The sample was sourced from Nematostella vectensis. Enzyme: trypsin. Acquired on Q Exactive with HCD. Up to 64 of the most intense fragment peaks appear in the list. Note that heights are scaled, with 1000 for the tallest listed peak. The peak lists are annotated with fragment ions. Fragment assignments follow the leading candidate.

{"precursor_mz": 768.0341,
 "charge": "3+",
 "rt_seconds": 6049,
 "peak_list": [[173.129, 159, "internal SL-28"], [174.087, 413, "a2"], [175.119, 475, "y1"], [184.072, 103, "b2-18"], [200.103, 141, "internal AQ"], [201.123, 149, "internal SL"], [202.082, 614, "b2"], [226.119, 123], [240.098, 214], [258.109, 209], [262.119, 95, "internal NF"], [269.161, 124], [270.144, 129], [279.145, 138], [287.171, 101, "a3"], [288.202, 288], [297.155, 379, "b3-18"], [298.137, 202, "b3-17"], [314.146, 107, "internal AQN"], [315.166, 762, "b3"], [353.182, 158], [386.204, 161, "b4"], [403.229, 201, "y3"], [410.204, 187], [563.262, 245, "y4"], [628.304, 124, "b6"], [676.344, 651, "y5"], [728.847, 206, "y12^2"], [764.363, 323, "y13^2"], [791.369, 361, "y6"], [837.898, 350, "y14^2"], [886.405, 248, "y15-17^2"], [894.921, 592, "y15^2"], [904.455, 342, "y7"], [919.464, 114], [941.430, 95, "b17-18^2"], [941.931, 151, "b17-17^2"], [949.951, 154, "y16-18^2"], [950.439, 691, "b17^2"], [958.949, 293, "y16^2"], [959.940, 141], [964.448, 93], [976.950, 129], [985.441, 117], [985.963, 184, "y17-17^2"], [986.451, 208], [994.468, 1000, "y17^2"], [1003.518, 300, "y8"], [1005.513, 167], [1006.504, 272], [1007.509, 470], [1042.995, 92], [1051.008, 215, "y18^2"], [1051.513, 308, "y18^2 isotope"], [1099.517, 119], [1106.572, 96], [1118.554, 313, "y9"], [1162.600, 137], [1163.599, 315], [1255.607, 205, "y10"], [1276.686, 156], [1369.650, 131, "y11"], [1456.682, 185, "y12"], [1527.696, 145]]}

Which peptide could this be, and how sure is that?
NSLAQNFASNHDVLDLC(+57.02)IDR
Certainty: confident, 99%